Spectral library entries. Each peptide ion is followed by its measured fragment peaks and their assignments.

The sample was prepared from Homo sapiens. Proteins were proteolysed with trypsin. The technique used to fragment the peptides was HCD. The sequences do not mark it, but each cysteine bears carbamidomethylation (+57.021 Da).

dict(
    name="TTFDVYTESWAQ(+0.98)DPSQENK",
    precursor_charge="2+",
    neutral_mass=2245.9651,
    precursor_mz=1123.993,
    masses=[1873.9030, 1782.7629, 1683.7122, 1666.6840, 1520.6453, 1419.5925, 1401.5922, 1290.5590, 1203.5272, 1106.6434, 1097.1173, 1017.4474, 946.4102, 817.3690, 800.3438, 793.3411, 702.3411, 685.3141, 684.3318, 667.3062, 628.2607, 605.2864, 564.2660, 562.2501, 557.2221, 556.2373, 546.2568, 545.2340, 539.2098, 536.2702, 528.2444, 518.2584, 501.2291, 500.2490, 465.1971, 463.2175, 463.1819, 447.1854, 445.2097, 442.1920, 428.1778, 390.1988, 381.1781, 372.1875, 364.1499, 362.1712, 332.1606, 313.1513, 309.6221, 295.1412, 265.1179, 263.1024, 261.1559, 247.1082, 221.1283, 203.1027, 185.0921, 175.1078, 157.0974, 147.1130, 136.0759, 130.0862, 129.1025, 120.0807],
    heights=[4, 4, 10, 4, 14, 7, 3, 17, 12, 3, 3, 18, 13, 15, 3, 3, 100, 15, 3, 3, 3, 4, 5, 4, 7, 6, 10, 3, 4, 9, 6, 10, 8, 4, 35, 4, 3, 9, 3, 11, 4, 6, 6, 5, 14, 7, 8, 5, 3, 3, 4, 12, 7, 4, 5, 22, 7, 11, 4, 4, 6, 4, 4, 12],
    ion=["", "", "y14", "y14-NH3", "y13", "y12", "y12-H2O", "y11", "y10", "", "", "y9", "y8", "y7", "y7-NH3", "", "y6", "y6-NH3", "y6-H2O", "", "", "y5", "b5", "", "", "internal PSQEN", "b5-H2O", "", "", "a5", "", "y4", "y4-NH3", "y4-H2O", "b4", "internal TFDV", "", "b4-H2O", "", "internal PSQE", "internal DPSQ", "y3", "", "y3-H2O", "internal TFD", "internal FDV", "b3-H2O", "internal PSQ", "", "internal PSQ-H2O", "internal YT", "internal FD", "y2", "internal YT-H2O", "", "b2", "b2-H2O", "a2", "", "y1", "immonium Y", "y1-NH3", "y1-H2O", "immonium F"]
)
Assignment confidence: 0.99

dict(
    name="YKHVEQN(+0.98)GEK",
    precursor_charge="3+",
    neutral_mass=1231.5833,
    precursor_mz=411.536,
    masses=[941.4246, 804.3735, 750.3877, 705.3062, 687.2933, 663.3555, 576.2595, 559.2371, 558.2540, 540.2523, 535.7670, 535.2583, 534.3138, 528.2928, 509.2342, 483.1828, 471.2200, 462.7057, 448.2041, 429.2254, 406.1938, 405.8615, 405.5309, 405.2722, 402.7261, 396.1499, 375.6972, 366.1784, 348.1666, 337.6837, 333.1768, 329.1717, 323.1756, 315.1738, 302.0984, 292.1657, 276.1524, 268.2099, 267.1096, 266.1614, 258.1442, 250.6522, 240.1341, 237.1349, 231.1241, 209.1398, 175.1190, 159.0766, 155.1271, 147.1128, 141.0659, 137.1166, 137.1036, 136.0758, 131.0815, 130.0864, 130.0498, 129.1023, 129.0655, 119.0494, 113.0716, 110.0715, 102.0552, 101.0713],
    heights=[4, 7, 20, 8, 5, 14, 5, 16, 6, 8, 6, 7, 8, 7, 4, 4, 13, 3, 28, 11, 6, 4, 4, 5, 7, 5, 13, 4, 3, 4, 34, 5, 4, 6, 3, 9, 3, 6, 5, 4, 7, 5, 5, 11, 31, 11, 3, 12, 7, 32, 3, 4, 4, 100, 14, 29, 4, 62, 5, 9, 6, 41, 30, 5],
    ion=["y8", "y7", "", "y6", "y6-H2O", "", "y5", "y5-NH3", "y5-H2O", "", "", "", "", "b4", "", "", "y8²⁺", "y8-NH3²⁺", "y4", "b3", "precursor-NH3³⁺ isotope", "precursor-NH3³⁺", "precursor-H2O³⁺", "", "", "", "", "internal HVE", "internal HVE-H2O", "", "y3", "b5²⁺", "", "", "internal N(+0.98)GE", "b2", "y2", "", "", "internal KH", "y2-H2O", "", "", "internal HV", "", "internal HV-CO", "", "", "", "y1", "", "", "", "immonium Y", "", "y1-NH3", "", "y1-H2O", "", "", "", "immonium H", "immonium E", "immonium Q"]
)
Assignment confidence: 0.99

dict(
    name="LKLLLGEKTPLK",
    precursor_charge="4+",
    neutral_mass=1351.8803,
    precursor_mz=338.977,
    masses=[772.4576, 626.3467, 608.3363, 586.3901, 577.3116, 468.3540, 458.2959, 446.2634, 443.7766, 443.2726, 440.3580, 440.2956, 423.3320, 416.2121, 414.2695, 408.2654, 398.2045, 386.7308, 383.2643, 377.7264, 357.2484, 355.2696, 354.1773, 349.2141, 337.2585, 327.2748, 315.1658, 310.2488, 297.1561, 293.6992, 293.2217, 284.0085, 283.0255, 277.2247, 270.1806, 260.1965, 254.7141, 252.1697, 242.1856, 240.9948, 240.1329, 227.1751, 225.1590, 224.1752, 220.6831, 211.1441, 203.1211, 199.1800, 197.1644, 187.0710, 183.1488, 179.1286, 171.1127, 159.0764, 159.0648, 155.1177, 147.1125, 141.0657, 136.0751, 131.1176, 130.0862, 129.1021, 122.0812, 120.0805],
    heights=[11, 5, 5, 18, 5, 26, 22, 9, 10, 8, 7, 8, 19, 10, 5, 5, 7, 53, 43, 13, 45, 33, 8, 8, 11, 19, 7, 9, 5, 9, 37, 13, 5, 8, 21, 14, 29, 9, 23, 27, 8, 9, 7, 6, 37, 9, 5, 15, 12, 11, 12, 7, 5, 18, 74, 6, 51, 14, 6, 6, 36, 100, 39, 6],
    ion=["y7", "", "", "y5", "", "b4", "y4", "", "", "y8²⁺", "a4", "", "", "internal GEKT", "", "", "", "y7²⁺", "", "y7-H2O²⁺", "y3", "b3", "", "y6-H2O²⁺", "b3-H2O", "a3", "internal GEK", "", "internal GEK-H2O", "y5²⁺", "", "", "", "", "", "y2", "", "", "b2", "", "", "", "b2-NH3", "b2-H2O", "", "", "", "", "", "", "", "y3²⁺", "", "", "", "", "y1", "", "", "", "y1-NH3", "y1-H2O", "", ""]
)
Assignment confidence: 0.99

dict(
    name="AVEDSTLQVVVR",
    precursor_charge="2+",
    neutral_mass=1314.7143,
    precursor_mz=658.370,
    masses=[1145.6194, 1127.6130, 1016.5776, 998.5613, 942.4891, 901.5494, 865.5284, 814.5175, 713.4687, 600.3848, 583.3608, 582.3746, 542.0055, 539.0076, 538.0129, 529.0107, 528.2332, 520.9964, 511.0019, 510.2220, 507.9720, 496.9928, 483.0101, 479.9698, 472.3263, 471.9897, 455.9708, 453.9758, 415.1456, 409.9526, 397.1357, 379.1248, 373.2568, 369.1412, 345.2150, 344.1455, 315.0412, 314.0993, 300.1562, 298.0141, 297.0307, 286.1042, 284.0101, 279.0190, 274.1883, 274.0152, 273.0306, 265.9999, 257.1614, 256.0035, 255.0196, 245.0777, 242.1506, 229.1189, 227.1034, 227.0670, 213.9934, 201.1240, 199.0719, 196.9669, 175.1196, 171.1133, 158.0929, 143.1185],
    heights=[32, 9, 34, 4, 4, 34, 4, 23, 37, 47, 6, 5, 3, 12, 6, 3, 3, 13, 9, 4, 7, 46, 6, 4, 27, 27, 3, 7, 4, 3, 10, 9, 25, 3, 6, 4, 100, 9, 4, 3, 13, 4, 36, 3, 18, 7, 14, 4, 4, 8, 11, 3, 3, 3, 3, 8, 7, 4, 4, 4, 26, 38, 3, 73],
    ion=["y10", "y10-H2O", "y9", "y9-H2O", "", "y8", "", "y7", "y6", "y5", "y5-NH3", "", "", "", "", "", "", "", "", "", "", "", "", "", "y4", "", "", "", "", "", "", "", "y3", "", "", "internal VED", "", "", "b3", "", "", "", "", "", "y2", "", "", "", "y2-NH3", "", "", "internal ED", "internal LQ", "internal VE", "", "internal ED-H2O", "", "internal VE-CO", "", "", "y1", "b2", "y1-NH3", "a2"]
)
Assignment confidence: 0.90